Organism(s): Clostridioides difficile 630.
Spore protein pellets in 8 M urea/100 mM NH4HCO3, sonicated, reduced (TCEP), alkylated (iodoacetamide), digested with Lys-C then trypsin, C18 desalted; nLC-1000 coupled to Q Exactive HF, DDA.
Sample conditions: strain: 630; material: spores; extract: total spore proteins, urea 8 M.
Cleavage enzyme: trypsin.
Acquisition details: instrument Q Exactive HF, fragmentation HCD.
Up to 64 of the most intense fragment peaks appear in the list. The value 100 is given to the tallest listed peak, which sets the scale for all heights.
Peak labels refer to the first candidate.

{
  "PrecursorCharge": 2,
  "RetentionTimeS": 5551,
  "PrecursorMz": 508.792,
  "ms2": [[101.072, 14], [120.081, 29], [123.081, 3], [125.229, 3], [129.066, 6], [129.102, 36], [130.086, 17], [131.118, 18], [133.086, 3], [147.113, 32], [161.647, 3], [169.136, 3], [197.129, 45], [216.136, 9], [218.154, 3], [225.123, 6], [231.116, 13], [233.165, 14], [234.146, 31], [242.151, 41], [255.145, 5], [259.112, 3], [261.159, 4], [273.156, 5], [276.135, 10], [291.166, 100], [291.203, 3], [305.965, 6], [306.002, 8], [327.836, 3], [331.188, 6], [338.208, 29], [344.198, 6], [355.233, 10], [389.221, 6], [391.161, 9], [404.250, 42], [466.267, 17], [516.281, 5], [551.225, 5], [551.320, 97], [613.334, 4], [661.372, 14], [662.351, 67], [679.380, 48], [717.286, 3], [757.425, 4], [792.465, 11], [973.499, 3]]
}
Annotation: 147.113 -> y1, 234.146 -> y2, 291.166 -> y3, 404.250 -> y4, 551.320 -> y5, 679.380 -> y6, 792.465 -> y7, 225.123 -> b2, 338.208 -> b3, 466.267 -> b4, 613.334 -> b5, 129.102 -> y1-H2O, 130.086 -> y1-NH3, 216.136 -> y2-H2O, 273.156 -> y3-H2O, 661.372 -> y6-H2O, 662.351 -> y6-NH3, 331.188 -> y6-H2O++, 197.129 -> a2, 233.165 -> int FI-CO, 242.151 -> int LQ, 261.159 -> int FI, 276.135 -> int QF, 355.233 -> int ILQ, 389.221 -> int LQF, 101.072 -> immonium Q, 120.081 -> immonium F
Sequence: [-17.0265]-QILQFIGSK
Confidence: 99%
PTMs: cyclisation to pyroglutamate on the N-terminus
Calculated mass: 1015.5702 Da
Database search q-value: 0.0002
Protein: histidine kinase (CD630_26370, Q182X0)
Neutral mass: 1015.569 Da